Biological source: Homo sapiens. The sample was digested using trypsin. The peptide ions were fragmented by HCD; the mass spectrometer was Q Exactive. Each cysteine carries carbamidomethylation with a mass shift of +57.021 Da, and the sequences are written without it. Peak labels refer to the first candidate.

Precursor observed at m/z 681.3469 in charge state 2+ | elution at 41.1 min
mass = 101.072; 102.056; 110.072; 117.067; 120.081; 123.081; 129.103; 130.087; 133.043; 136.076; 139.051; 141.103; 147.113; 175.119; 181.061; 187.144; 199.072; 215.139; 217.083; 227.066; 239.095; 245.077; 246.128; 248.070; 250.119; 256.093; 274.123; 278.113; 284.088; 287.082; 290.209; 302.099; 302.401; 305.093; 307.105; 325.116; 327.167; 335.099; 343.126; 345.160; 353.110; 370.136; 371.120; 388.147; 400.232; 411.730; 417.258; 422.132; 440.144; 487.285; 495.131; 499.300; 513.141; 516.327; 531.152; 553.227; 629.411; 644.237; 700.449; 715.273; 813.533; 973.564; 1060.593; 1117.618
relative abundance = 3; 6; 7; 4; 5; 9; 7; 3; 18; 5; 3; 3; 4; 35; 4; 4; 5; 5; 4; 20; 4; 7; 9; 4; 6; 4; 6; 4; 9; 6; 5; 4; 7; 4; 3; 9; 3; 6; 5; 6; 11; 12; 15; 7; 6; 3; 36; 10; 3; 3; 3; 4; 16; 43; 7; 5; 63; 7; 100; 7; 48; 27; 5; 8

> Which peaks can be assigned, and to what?
| m/z | ion |
|---|---|
| 175.119 | y1 +R |
| 417.258 | y2 +K[+114.0429] |
| 516.327 | y3 +V |
| 629.411 | y4 +L |
| 700.449 | y5 +A |
| 813.533 | y6 +L |
| 973.564 | y7 +C |
| 487.285 | y7^2+ |
| 1060.593 | y8 +S |
| 1117.618 | y9 +G |
| 245.077 | b2 +ED |
| 302.099 | b3 +G |
| 400.232 | y2-NH3 |
| 499.300 | y3-NH3 |
| 227.066 | b2-H2O |
| 284.088 | b3-H2O |
| 371.120 | b4-H2O |
| 531.152 | b5-H2O |
| 644.237 | b6-H2O |
| 715.273 | b7-H2O |
| 102.056 | a1 |
| 217.083 | a2 |
| 246.128 | int CL-CO |
| 248.070 | int SC |
| 274.123 | int CL |
| 287.082 | int GSC-H2O |
| 305.093 | int GSC |
| 345.160 | int CLA |
| 133.043 | C(cam) immonium |

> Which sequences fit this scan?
{"EDGSCLALVK[+114.0429]R": "confident, 99%"}